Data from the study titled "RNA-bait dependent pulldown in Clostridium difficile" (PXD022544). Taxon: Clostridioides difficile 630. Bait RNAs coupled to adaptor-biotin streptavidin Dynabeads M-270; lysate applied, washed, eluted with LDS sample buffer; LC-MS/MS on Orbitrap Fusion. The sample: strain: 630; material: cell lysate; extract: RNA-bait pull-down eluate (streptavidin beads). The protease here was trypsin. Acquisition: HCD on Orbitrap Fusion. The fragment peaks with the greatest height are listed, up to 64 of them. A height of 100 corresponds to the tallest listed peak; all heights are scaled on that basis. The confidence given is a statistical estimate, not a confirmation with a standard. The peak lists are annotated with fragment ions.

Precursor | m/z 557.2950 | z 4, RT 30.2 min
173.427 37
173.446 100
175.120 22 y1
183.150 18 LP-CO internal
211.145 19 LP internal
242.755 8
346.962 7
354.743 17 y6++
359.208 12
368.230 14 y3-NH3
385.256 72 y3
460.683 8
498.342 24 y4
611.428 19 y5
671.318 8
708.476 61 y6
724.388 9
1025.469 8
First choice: M(+15.99)EQNYTKIDHELPLIPLR
Probability correct: 0.90
Runners-up: none
Molecular formula: C99H160N26O30S
Calculated monoisotopic mass: 2225.1514 Da
Mass error: -0.2 ppm
Matched intensity: 57%
Backbone bonds with an ion: 5 of 17
Protein match: Lon protease (lon, Q180E4)
Location: 1-18
Organism: Clostridioides difficile
Neutral mass: 2225.151 Da
Order not fixed by the main ion series: M1-L12, P16-L17